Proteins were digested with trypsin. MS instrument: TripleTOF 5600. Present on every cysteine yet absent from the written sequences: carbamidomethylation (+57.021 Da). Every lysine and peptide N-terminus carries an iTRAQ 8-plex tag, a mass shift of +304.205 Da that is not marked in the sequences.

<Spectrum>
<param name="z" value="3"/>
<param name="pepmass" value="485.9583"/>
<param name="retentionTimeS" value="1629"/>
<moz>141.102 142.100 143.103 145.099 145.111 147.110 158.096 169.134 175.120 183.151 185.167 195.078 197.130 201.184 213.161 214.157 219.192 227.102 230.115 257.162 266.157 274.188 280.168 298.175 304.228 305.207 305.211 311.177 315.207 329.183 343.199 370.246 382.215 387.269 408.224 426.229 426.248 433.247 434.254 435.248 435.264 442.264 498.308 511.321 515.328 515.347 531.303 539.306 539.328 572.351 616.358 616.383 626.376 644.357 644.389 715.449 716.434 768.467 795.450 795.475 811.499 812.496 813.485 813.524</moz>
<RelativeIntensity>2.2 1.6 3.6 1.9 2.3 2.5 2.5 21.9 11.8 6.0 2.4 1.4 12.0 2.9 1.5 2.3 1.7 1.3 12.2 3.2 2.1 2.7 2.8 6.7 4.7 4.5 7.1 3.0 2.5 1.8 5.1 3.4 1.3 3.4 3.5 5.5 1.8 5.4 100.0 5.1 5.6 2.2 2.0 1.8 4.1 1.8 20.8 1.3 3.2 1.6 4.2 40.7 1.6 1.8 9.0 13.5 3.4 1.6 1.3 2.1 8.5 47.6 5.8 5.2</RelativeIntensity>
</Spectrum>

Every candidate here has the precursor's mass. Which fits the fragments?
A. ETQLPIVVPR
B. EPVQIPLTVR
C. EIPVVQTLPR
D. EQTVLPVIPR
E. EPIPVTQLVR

E; EPIPVTQLVR.

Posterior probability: 99%
Ions assigned: 175.120 y1, 274.188 y2, 387.269 y3, 515.328 y4, 616.383 y5, 715.449 y6, 812.496 y7, 434.254 b1, 531.303 b2, 644.389 b3, 257.162 y2-NH3, 370.246 y3-NH3, 498.308 y4-NH3, 795.475 y7-NH3, 626.376 b3-H2O, 213.161 LV internal, 230.115 TQ internal, 298.175 PVT internal, 329.183 VTQ internal, 343.199 TQL internal, 442.264 VTQL internal, 305.211 intact tag